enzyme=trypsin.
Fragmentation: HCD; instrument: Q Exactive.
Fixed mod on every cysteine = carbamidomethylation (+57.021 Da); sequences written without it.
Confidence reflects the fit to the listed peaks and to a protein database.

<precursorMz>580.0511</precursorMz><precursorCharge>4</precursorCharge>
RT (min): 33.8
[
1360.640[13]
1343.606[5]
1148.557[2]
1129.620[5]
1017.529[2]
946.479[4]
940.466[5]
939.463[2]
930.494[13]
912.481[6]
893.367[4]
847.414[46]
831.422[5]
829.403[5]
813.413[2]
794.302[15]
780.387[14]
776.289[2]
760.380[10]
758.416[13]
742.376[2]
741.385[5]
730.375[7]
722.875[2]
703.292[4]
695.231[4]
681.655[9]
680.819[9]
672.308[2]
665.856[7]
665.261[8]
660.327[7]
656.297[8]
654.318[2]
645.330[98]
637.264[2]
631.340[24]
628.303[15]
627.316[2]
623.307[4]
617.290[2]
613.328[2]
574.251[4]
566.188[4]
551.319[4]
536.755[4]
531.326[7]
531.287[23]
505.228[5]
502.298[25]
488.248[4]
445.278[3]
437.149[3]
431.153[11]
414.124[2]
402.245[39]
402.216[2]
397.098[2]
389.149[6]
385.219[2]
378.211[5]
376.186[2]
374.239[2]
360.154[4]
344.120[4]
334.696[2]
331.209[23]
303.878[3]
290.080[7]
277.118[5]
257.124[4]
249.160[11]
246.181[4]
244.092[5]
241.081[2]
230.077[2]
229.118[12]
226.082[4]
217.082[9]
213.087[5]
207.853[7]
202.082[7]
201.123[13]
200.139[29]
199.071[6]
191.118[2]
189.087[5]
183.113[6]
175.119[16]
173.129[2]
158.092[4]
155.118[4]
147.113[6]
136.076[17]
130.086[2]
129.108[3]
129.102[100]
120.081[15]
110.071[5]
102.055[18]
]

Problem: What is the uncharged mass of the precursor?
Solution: Mass (neutral) 2316.175 Da, computed as (m/z − 1.00728) × 4.

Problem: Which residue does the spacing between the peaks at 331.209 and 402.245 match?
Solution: Gap: 71.036 | Match: alanine (A) | Residue mass: 71.037

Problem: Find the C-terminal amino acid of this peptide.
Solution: Residue: arginine (R).

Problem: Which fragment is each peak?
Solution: 175.119 y1 | 331.209 y3 | 402.245 y4 | 531.287 y5 | 645.330 y6 | 758.416 y7 | 200.139 b2 | 1129.620 b10 | 665.856 b12^2 | 722.875 b13^2 | 780.387 b14^2 | 158.092 y1-NH3 | 385.219 y4-NH3 | 627.316 y6-H2O | 628.303 y6-NH3 | 741.385 y7-NH3 | 742.376 y14-H2O^2 | 183.113 b2-NH3 | 912.481 b8-NH3 | 344.120 int NND | 360.154 int PDF | 431.153 int SNND | 488.248 int KPDF | 617.290 int PDFKE | 730.375 int PDFKEL | 102.055 immonium E | 120.081 immonium F

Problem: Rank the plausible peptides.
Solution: AKPDFKELTVSNNDINEAGVR
Chance of being right: 98%
Probably co-isolated: VEFECEVSEEGAQVK [z=3] - 147.113 y1 | 229.118 b2 | 246.181 y2 | 374.239 y3 | 376.186 b3 | 445.278 y4 | 502.298 y5 | 505.228 b4 | 631.340 y6 | 665.261 b5 | 760.380 y7 | 794.302 b6 | 847.414 y8 | 893.367 b7 | 946.479 y9